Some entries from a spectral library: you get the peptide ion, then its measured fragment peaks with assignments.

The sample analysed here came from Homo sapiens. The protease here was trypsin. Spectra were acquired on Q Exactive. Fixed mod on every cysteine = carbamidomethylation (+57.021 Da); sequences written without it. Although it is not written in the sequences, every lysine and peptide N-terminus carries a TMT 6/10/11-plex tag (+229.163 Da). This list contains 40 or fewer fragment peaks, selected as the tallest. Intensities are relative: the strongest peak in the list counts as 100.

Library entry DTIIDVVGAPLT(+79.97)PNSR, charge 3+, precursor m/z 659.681
```text
- 157.097/3% int. VG
- 175.119/3% y1
- 181.097/2%
- 183.149/5% int. PL-28
- 187.107/3%
- 211.144/3% int. PL
- 212.102/2% int. PN
- 229.118/6% int. ID
- 262.150/3% y2
- 294.180/4%
- 335.187/3% y6-98^2+
- 345.196/7% b1
- 359.166/3% y3-17
- 383.713/5% y7-98^2+
- 418.249/4% a2
- 432.701/3% y7^2+
- 446.243/18% b2
- 456.219/5% y4-17
- 473.245/32% y4
- 515.301/3%
- 531.333/7% a3
- 539.255/4%
- 541.317/3% b3-18
- 556.282/11% y5-98
- 559.327/37% b3
- 669.366/8% y6-98
- 672.411/11% b4
- 697.361/4%
- 715.451/2%
- 722.392/3%
- 749.391/3%
- 766.418/25% y7-98
- 784.429/6%
- 786.435/4%
- 787.437/100% b5
- 837.453/3% y8-98
- 886.505/18% b6
- 894.476/19% y9-98
- 912.488/4%
- 993.545/4% y10-98
```
Posterior probability: 99%

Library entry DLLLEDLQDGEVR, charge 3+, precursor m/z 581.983
```text
- 110.071/15%
- 116.070/11%
- 120.080/22%
- 137.629/7%
- 149.023/14%
- 158.092/18% y1-17
- 175.119/48% y1
- 178.053/17%
- 179.037/25%
- 187.071/13% int. GE
- 198.075/12%
- 201.123/11%
- 210.024/10%
- 211.009/14%
- 227.065/13% int. ED-18
- 230.113/16%
- 230.169/25% whole tag
- 243.133/11% int. LE
- 245.076/7% int. ED
- 257.160/8% y2-17
- 262.151/8%
- 273.211/9%
- 274.187/39% y2
- 302.097/8% int. DGE
- 316.340/8%
- 345.196/55% b1
- 376.274/7%
- 430.286/21% a2
- 458.280/67% b2
- 460.250/41% y4
- 480.209/14%
- 543.372/16% a3
- 571.364/100% b3
- 575.277/28% y5
- 684.448/37% b4
- 686.308/9% y6-17
- 703.337/18% y6
- 816.423/10% y7
- 928.516/41% b6
- 1065.481/8%
```
Posterior probability: 99%

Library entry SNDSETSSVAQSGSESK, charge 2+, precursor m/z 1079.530
```text
- 131.937/6%
- 176.159/7%
- 188.160/13%
- 202.520/5%
- 227.102/8%
- 230.170/100% whole tag
- 270.185/5%
- 273.212/6%
- 289.206/8% a1
- 317.202/13% b1
- 323.430/5%
- 375.276/5%
- 376.275/31% y1
- 403.250/7% a2
- 431.245/17% b2
- 432.228/12%
- 449.255/21%
- 459.891/5%
- 463.307/20% y2
- 474.289/7%
- 477.323/16%
- 546.271/80% b3
- 617.443/5%
- 633.306/8% b4
- 650.632/7%
- 679.381/10% y4
- 703.418/14%
- 735.194/6%
- 736.403/16% y5
- 823.438/17% y6
- 872.875/6%
- 951.493/7% y7
- 1022.531/17% y8
- 1037.458/6% b8
- 1207.551/9%
- 1218.977/6%
- 1448.890/6%
- 1495.023/6%
- 1612.786/7% y14
- 1695.912/6%
```
Posterior probability: 99%